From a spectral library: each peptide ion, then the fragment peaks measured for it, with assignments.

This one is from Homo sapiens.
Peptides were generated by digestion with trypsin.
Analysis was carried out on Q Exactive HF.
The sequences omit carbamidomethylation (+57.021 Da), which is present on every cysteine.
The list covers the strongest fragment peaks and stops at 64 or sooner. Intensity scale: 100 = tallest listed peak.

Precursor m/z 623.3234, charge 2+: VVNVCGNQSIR
m/z:101.070 relInt:10 label:imm(Q)
m/z:102.055 relInt:15
m/z:115.086 relInt:8
m/z:120.081 relInt:13
m/z:127.086 relInt:10
m/z:129.065 relInt:7
m/z:129.102 relInt:100
m/z:130.086 relInt:25
m/z:133.042 relInt:9 label:imm(C(cam))
m/z:136.075 relInt:23
m/z:141.102 relInt:9
m/z:143.117 relInt:10
m/z:147.113 relInt:44
m/z:157.133 relInt:8
m/z:159.076 relInt:9
m/z:169.096 relInt:12
m/z:171.112 relInt:16
m/z:171.149 relInt:81 label:a2
m/z:173.127 relInt:8
m/z:175.119 relInt:65 label:y1
m/z:185.165 relInt:8
m/z:186.123 relInt:45
m/z:187.107 relInt:9
m/z:187.143 relInt:7
m/z:197.128 relInt:10
m/z:199.144 relInt:46 label:b2
m/z:201.122 relInt:14
m/z:209.170 relInt:7
m/z:209.196 relInt:20
m/z:209.530 relInt:7
m/z:214.118 relInt:25
m/z:214.154 relInt:9
m/z:218.149 relInt:8
m/z:228.132 relInt:20
m/z:244.165 relInt:8
m/z:246.180 relInt:12
m/z:260.195 relInt:18
m/z:262.138 relInt:16
m/z:299.206 relInt:11
m/z:313.186 relInt:43 label:b3
m/z:331.220 relInt:32
m/z:338.181 relInt:10
m/z:346.176 relInt:11
m/z:375.229 relInt:14 label:y3
m/z:377.153 relInt:9
m/z:402.719 relInt:79
m/z:460.231 relInt:15
m/z:531.298 relInt:7
m/z:557.328 relInt:8
m/z:558.334 relInt:34
m/z:566.790 relInt:11
m/z:605.319 relInt:16
m/z:614.326 relInt:17
m/z:674.355 relInt:42 label:y6
m/z:787.402 relInt:7
m/z:817.375 relInt:7
m/z:834.386 relInt:97 label:y7
m/z:902.435 relInt:14
m/z:933.458 relInt:30 label:y8
m/z:943.458 relInt:7
m/z:946.518 relInt:7
m/z:1030.471 relInt:10 label:y9-NH3
m/z:1047.500 relInt:66 label:y9
m/z:1157.535 relInt:8
Match confidence: secure